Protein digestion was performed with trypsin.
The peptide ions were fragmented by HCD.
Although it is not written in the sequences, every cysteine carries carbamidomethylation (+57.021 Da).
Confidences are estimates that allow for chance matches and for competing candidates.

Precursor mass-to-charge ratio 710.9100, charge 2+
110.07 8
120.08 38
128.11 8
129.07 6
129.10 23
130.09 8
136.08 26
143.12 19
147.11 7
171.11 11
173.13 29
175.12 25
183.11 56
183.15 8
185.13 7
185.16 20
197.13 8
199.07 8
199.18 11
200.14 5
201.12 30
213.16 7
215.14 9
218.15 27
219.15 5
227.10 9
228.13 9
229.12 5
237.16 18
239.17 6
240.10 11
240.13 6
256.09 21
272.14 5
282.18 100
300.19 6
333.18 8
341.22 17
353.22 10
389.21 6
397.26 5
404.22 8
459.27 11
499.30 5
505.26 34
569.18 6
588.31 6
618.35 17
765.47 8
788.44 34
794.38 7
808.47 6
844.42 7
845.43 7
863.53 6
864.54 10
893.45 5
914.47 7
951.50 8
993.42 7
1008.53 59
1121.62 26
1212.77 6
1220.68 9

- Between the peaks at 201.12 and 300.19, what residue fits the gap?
  The difference is 99.07, which corresponds to valine (V), residue mass 99.07.

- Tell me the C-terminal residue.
  Lysine (K)

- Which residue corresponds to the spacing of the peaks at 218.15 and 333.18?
  A difference of 115.03 is observed; it matches aspartate (D), residue mass 115.03.

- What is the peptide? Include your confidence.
  1) VTVLGYGLLTADAK (confidence 99%)

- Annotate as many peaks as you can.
  129.10: y1-H2O | 130.09: y1-NH3 | 136.08: imm. Y | 143.12: int(LG-CO) | 147.11: y1 | 171.11: int(LG) | 173.13: a2 | 183.11: b2-H2O | 185.16: int(VL-CO) | 197.13: int(LT-H2O) | 200.14: y2-H2O | 201.12: b2 | 213.16: int(VL) | 215.14: int(LT) | 218.15: y2 | 282.18: b3-H2O | 300.19: b3 | 333.18: y3 | 404.22: y4 | 505.26: y5 | 618.35: y6 | 788.44: y8 | 951.50: y9 | 1008.53: y10 | 1121.62: y11 | 1220.68: y12

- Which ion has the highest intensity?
  That peak, m/z 282.18, is b3-H2O: the first 3 residues (VTV), charge 1+ after loss of water.

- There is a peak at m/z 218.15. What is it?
  The ion observed at m/z 218.15 is y2. It represents the last 2 residues (AK), charge 1+.

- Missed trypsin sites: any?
  No site was missed.

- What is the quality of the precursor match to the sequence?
  m/z (calc) = 710.9059; error = +5.7 ppm.